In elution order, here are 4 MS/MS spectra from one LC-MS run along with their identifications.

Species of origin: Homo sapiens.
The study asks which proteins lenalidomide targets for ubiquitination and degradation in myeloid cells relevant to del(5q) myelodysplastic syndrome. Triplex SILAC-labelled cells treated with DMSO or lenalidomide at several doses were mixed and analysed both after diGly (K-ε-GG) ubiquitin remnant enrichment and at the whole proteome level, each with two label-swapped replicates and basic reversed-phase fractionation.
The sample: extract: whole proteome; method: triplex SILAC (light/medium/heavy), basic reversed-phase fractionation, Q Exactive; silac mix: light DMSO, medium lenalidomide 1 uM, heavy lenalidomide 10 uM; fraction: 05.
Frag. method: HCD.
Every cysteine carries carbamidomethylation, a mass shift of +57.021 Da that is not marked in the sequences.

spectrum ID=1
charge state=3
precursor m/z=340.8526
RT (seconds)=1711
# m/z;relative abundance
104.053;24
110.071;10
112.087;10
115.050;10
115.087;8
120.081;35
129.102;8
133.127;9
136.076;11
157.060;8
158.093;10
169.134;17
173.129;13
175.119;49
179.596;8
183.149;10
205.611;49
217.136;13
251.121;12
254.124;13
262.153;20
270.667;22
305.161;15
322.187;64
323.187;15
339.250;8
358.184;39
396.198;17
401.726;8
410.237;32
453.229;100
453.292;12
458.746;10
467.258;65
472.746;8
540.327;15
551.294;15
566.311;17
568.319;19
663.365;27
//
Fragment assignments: y(1) 175.119, y(2) 322.187, y(3) 453.229, y(4) 566.311, y(5) 663.365, y(6)++ 410.237, y(7)++ 467.258, b(3) 358.184, b(3)++ 179.596, b(5) 568.319, y(1)-NH3 158.093, y(2)-NH3 305.161, y(6)-NH3++ 401.726, y(7)-NH3++ 458.746, b(5)-NH3 551.294, a(5) 540.327, M immonium 104.053, R-NH3 immonium 112.087, F immonium 120.081
Putative peptide: SNRPIMFR
Match confidence: 99%
Not ruled out: none found
Molecular formula: C44H73N15O11S
Precursor mass error: +2.4 ppm

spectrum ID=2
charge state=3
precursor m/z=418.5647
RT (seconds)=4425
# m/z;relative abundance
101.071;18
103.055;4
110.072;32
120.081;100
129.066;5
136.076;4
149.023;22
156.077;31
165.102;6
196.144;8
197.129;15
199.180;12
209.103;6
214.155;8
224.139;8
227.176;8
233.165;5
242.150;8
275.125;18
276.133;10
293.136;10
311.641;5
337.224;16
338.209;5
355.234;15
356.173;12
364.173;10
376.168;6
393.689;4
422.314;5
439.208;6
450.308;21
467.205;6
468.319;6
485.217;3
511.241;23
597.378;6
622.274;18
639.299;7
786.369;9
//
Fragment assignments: y(1) 156.077, y(2) 293.136, y(3) 364.173, y(4) 511.241, y(5) 639.299, y(6) 786.369, y(6)++ 393.689, b(2) 242.150, b(3) 355.234, b(4) 468.319, y(2)-H2O 275.125, y(5)-NH3 622.274, y(5)-NH3++ 311.641, b(2)-H2O 224.139, b(3)-H2O 337.224, b(3)-NH3 338.209, b(4)-H2O 450.308, b(5)-H2O 597.378, a(1) 101.071, a(2) 214.155, int(LL-CO) 199.180, int(AH) 209.103, int(LL) 227.176, int(FQ) 276.133, int(FAH) 356.173, H immonium 110.072, F immonium 120.081
Putative peptide: QLLLFQFAHH
Match confidence: 99%
Not ruled out: none found
Molecular formula: C61H88N16O13
Precursor mass error: +0.5 ppm

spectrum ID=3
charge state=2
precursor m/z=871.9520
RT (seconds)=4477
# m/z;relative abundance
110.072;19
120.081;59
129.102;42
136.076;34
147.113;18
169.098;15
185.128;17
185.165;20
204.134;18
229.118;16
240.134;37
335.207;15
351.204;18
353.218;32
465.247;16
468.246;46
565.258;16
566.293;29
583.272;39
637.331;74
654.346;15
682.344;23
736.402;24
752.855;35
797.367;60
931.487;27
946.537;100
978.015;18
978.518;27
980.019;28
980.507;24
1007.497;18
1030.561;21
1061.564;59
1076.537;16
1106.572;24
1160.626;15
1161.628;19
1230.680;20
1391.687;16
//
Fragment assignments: y(1) 147.113, y(2) 204.134, y(3) 351.204, y(4) 465.247, y(5) 566.293, y(6) 637.331, y(7) 736.402, y(9) 946.537, y(10) 1061.564, y(11) 1160.626, b(2) 240.134, b(3) 353.218, b(4) 468.246, b(5) 583.272, b(6) 682.344, b(7) 797.367, b(9) 1007.497, b(10) 1106.572, y(1)-H2O 129.102, b(3)-H2O 335.207, b(5)-H2O 565.258, a(6) 654.346, int(LD) 229.118, F immonium 120.081, y(11) 13C 1161.628
Putative peptide: [-17.0265]-QKLDDVDPLVATNFGK
Match confidence: 99%
Not ruled out: none found
Molecular formula: C78H123N19O26
Precursor mass error: +0.4 ppm

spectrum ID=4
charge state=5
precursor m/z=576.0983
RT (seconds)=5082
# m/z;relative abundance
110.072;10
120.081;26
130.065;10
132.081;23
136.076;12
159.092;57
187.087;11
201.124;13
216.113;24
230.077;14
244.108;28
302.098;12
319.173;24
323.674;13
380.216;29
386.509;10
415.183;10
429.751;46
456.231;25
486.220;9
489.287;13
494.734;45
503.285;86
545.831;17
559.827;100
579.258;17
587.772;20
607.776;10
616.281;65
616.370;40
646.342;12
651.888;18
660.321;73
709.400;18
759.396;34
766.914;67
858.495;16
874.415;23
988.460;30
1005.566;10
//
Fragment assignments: y(3) 319.173, y(4) 456.231, y(6) 660.321, y(7) 759.396, y(8) 874.415, y(9) 988.460, y(9)++ 494.734, y(10)++ 587.772, y(11)++ 616.281, b(6) 646.342, b(6)++ 323.674, b(7)++ 380.216, b(8) 858.495, b(8)++ 429.751, b(9) 1005.566, b(9)++ 503.285, b(10)++ 559.827, b(11)++ 616.370, b(12)++ 651.888, b(13)++ 709.400, b(14)++ 766.914, y(9)-NH3++ 486.220, y(10)-NH3++ 579.258, y(11)-NH3++ 607.776, int(GW-CO) 216.113, int(ND) 230.077, int(GW) 244.108, int(ADD) 302.098, int(LADD) 415.183, H immonium 110.072, F immonium 120.081, W immonium 159.092
Putative peptide: ASRPPHLVFLLADDLGWNDVGFHGSR
Match confidence: 99%
Not ruled out: none found
Molecular formula: C131H194N38O36
Precursor mass error: +1.2 ppm